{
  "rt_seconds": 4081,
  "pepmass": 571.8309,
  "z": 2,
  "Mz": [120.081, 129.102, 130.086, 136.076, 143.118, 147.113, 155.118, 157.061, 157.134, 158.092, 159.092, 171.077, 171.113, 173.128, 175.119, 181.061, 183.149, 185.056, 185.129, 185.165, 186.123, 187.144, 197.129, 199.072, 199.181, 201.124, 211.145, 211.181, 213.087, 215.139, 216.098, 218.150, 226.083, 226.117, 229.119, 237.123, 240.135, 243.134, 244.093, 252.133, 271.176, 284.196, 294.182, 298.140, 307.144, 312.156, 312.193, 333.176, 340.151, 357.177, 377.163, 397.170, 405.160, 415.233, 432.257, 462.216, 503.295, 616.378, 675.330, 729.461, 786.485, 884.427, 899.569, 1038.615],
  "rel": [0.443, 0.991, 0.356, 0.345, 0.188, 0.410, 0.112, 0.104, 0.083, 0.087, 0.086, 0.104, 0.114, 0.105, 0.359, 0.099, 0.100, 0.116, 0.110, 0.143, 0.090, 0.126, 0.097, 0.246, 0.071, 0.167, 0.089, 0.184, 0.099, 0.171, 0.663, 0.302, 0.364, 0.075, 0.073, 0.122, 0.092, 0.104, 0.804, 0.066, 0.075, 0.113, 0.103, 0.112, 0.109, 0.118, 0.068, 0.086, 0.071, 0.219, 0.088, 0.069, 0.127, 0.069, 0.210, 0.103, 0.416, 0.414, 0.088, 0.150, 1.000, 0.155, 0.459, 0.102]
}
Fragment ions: y1 at 175.119, y4 at 432.257, y5 at 503.295, y6 at 616.378, y7 at 729.461, y8 at 786.485, y9 at 899.569, b2 at 244.093, b3 at 357.177, y1-NH3 at 158.092, y2-NH3 at 271.176, y4-NH3 at 415.233, b2-H2O at 226.083, b3-NH3 at 340.151, b4-NH3 at 397.170, a2 at 216.098, IG-CO internal at 143.118, LA-CO internal at 157.134, IG internal at 171.113, SI-CO internal at 173.128, LA internal at 185.129, SI internal at 201.124, EI-CO internal at 215.139, EI internal at 243.134, IGL internal at 284.196
Ranking:
1) NEIGLLAGSIR [very high]
Modifications: none
Elemental formula: C49H87N15O16
Theoretical neutral mass: 1141.6455 Da
Error: +1.5 ppm
Protein: VWFA domain-containing protein (TDE_2694, Q73J82)
Neutral mass: 1141.647 Da

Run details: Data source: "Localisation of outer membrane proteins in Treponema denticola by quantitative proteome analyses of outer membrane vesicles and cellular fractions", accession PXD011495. The biological source of the sample is Treponema denticola ATCC 35405. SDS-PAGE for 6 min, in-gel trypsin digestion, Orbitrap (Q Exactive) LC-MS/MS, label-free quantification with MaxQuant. Sample details: strain: ATCC 35405. Peptides were produced with trypsin as the protease. Mass spectrometer Q Exactive, fragmentation HCD.